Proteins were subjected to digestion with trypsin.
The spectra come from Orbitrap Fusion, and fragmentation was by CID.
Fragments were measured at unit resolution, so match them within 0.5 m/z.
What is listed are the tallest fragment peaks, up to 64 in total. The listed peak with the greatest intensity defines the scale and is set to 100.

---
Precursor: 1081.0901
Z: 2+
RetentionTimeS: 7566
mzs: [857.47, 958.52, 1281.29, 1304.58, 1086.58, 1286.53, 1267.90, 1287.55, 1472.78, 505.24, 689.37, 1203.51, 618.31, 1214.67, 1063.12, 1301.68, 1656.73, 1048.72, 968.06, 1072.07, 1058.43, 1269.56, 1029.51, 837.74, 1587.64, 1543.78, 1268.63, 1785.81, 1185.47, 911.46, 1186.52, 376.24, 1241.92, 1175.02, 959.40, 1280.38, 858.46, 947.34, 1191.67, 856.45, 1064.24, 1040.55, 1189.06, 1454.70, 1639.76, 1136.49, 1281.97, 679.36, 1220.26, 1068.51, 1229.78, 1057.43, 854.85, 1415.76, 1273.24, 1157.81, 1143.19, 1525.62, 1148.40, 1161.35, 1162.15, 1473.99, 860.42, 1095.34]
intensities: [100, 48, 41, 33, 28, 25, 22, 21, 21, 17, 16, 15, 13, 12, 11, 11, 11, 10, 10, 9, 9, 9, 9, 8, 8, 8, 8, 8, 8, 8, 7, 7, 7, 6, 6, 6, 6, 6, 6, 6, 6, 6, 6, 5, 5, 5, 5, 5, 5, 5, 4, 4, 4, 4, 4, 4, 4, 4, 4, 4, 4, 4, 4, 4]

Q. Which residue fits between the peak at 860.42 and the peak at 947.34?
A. Observed 86.92, residue mass 87.03, matched to serine (S).

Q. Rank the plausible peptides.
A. LLLFSDGNSQGATPAAIEK[+229.1629], 99%

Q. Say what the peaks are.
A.
857.47: y6
958.52: y7
1304.58: b13
1086.58: y9
1286.53: b13-H2O
1472.78: y13
505.24: y2
689.37: b6 or y4
1203.51: b12
618.31: y3
1214.67: y10
1301.68: y11
1656.73: b17 or y15-H2O
968.06: y17^2
1072.07: parent-H2O^2
1058.43: b10-NH3
1029.51: y8
837.74: y15^2
1587.64: y14
1543.78: b16
1785.81: b18
1185.47: b12-H2O
911.46: y16^2
376.24: y1
959.40: y7 iso1
858.46: y6 iso1
947.34: b9
1639.76: b17-NH3
1068.51: y9-H2O
1057.43: b10-H2O
1415.76: y12
1525.62: b16-H2O
860.42: b8

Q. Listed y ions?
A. y1, y2, y3, y6, y7, y8, y9, y10, y11, y12, y13, y14, y15, y16 and y17.

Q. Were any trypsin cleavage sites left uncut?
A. No missed sites.